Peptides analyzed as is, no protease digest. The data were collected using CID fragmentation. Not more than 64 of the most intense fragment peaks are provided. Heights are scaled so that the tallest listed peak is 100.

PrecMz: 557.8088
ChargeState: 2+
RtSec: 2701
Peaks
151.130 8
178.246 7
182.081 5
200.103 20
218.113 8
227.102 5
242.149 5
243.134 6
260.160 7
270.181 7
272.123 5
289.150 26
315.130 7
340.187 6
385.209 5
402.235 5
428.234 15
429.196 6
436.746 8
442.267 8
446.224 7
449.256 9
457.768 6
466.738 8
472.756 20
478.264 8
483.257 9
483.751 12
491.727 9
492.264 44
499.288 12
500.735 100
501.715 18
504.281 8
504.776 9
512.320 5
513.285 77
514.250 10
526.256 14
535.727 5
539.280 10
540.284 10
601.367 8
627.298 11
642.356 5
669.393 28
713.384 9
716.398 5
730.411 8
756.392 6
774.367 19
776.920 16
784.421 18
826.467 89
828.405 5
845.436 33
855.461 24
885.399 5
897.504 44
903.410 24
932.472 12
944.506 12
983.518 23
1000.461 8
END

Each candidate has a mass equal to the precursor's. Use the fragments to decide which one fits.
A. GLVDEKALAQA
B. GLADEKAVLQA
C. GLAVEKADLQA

A; GLVDEKALAQA. Matched b and y fragment ions: 16 for A, 8 for B and 10 for C.

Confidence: secure
Labelled peaks: y2 at 218.11 | y3 at 289.15 | y4 at 402.24 | y6 at 601.37 | y7 at 730.41 | y8 at 845.44 | y9 at 944.51 | y9++ at 472.76 | b3 at 270.18 | b4 at 385.21 | b5 at 514.25 | b7 at 713.38 | b8 at 826.47 | b9 at 897.50 | b9++ at 449.26 | b10++ at 513.29 | y2-H2O at 200.10 | y3-NH3 at 272.12 | y8-NH3 at 828.41 | b10-H2O++ at 504.28 | b10-NH3++ at 504.78 | int(EKAL) at 442.27